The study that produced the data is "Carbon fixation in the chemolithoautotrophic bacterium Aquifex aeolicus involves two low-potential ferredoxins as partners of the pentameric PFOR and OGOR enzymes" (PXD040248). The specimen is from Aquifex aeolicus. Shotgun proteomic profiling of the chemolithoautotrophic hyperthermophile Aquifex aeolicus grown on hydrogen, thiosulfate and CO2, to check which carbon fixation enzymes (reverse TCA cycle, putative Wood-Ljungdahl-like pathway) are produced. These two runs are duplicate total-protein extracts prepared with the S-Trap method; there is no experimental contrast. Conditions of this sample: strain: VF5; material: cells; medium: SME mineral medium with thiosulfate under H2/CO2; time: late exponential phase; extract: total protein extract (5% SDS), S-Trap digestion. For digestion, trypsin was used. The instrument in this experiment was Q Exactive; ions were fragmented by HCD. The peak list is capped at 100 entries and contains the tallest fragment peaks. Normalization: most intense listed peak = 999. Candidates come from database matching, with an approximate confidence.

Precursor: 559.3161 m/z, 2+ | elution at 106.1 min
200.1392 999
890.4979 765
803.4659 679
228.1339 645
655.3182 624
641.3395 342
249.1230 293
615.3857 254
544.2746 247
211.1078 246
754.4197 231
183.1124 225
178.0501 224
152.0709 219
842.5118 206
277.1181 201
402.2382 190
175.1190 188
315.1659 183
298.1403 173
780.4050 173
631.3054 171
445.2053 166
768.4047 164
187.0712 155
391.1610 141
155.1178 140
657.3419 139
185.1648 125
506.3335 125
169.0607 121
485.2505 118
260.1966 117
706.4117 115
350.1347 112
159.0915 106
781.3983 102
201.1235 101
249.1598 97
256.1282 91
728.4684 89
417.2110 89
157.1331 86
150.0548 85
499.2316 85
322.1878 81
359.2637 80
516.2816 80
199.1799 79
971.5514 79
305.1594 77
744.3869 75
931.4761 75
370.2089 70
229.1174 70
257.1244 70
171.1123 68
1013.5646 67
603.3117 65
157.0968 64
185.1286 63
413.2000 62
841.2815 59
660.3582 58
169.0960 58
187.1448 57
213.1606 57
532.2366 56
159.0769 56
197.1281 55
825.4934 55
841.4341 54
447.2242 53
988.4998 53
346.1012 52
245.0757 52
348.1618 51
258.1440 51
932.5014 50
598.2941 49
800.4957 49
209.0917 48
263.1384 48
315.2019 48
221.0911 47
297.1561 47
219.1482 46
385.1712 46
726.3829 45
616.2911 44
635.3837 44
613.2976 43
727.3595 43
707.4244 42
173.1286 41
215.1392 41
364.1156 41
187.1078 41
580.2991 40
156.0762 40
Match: NLSPAEFVIK (prob. 99%)
Calculated monoisotopic mass: 1116.6179 Da
Precursor mass error: -0.2 ppm
Explained intensity: 38%
Bonds covered: 6 of 9
Protein match: Signal recognition particle protein (ffh, O67615)
Taxon: Aquifex aeolicus
Measured neutral mass: 1116.618 Da
Fragment matches: a2+ at 200.1392; b2-NH3+ at 211.1078; b2+ at 228.1339; int SPA at 256.1282; y2+ at 260.1966; b3-H2O+ at 297.1561; b3-NH3+ at 298.1403; b3+ at 315.1659; y3+ at 359.2637; int SPAE at 385.1712; y7++ at 402.2382; int PAEF at 445.2053; int AEFV at 447.2242; y4+ at 506.3335; int PAEFV at 544.2746; y6+ at 706.4117; y7+ at 803.4659; y8+ at 890.4979